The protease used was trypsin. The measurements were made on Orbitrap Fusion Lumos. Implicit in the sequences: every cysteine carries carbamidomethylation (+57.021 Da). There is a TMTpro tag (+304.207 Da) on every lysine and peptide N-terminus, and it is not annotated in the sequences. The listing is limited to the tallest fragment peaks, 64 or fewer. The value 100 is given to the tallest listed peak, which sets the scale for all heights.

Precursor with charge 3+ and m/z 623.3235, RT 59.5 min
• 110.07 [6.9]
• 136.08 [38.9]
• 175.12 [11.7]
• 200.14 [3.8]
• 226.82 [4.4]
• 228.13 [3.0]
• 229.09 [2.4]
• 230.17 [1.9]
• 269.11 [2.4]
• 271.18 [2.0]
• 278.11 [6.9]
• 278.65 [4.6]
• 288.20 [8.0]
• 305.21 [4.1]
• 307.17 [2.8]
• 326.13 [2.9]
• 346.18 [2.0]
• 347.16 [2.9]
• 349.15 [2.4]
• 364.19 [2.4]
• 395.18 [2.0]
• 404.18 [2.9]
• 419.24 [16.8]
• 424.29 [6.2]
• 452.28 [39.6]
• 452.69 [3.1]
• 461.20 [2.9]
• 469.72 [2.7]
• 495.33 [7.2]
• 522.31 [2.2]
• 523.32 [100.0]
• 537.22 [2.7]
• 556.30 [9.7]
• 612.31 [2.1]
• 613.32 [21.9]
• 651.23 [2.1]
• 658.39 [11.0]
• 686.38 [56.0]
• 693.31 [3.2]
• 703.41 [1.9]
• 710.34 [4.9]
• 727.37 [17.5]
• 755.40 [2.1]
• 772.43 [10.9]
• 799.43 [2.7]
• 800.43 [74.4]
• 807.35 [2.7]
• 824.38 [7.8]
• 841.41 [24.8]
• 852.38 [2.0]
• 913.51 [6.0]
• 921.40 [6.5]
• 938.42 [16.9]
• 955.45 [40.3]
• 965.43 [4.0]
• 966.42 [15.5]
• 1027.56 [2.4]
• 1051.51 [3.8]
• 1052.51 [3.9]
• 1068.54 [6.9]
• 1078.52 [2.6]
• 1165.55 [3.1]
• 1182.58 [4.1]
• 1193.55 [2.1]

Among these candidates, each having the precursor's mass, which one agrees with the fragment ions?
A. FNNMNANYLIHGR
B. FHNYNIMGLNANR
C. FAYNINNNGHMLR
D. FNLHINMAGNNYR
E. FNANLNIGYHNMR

FAYNINNNGHMLR, choice C. Per candidate, the matched b and y ions number 2 for A, 2 for B, 19 for C, 3 for D and 2 for E.

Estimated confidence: 0.99
Ion assignments:
110.07 H immonium
136.08 Y immonium
175.12 y1
200.14 int(NI-CO)
228.13 int(NI)
229.09 int(NN)
269.11 int(HM)
271.18 y2-NH3
278.11 int(YN)
278.65 y4^2
288.20 y2
305.21 tag ion
307.17 y5^2
326.13 int(GHM)
349.15 int(AYN)
364.19 y6^2
419.24 y3
424.29 a1
452.28 b1
469.72 y8-NH3^2
495.33 a2
523.32 b2
556.30 y4
613.32 y5
658.39 a3
686.38 b3
710.34 y6-NH3
727.37 y6
772.43 a4
800.43 b4
824.38 y7-NH3
841.41 y7
913.51 b5
938.42 y8-NH3
955.45 y8
1027.56 b6
1051.51 y9-NH3
1052.51 y9-NH3+i
1068.54 y9
1165.55 y10-NH3
1182.58 y10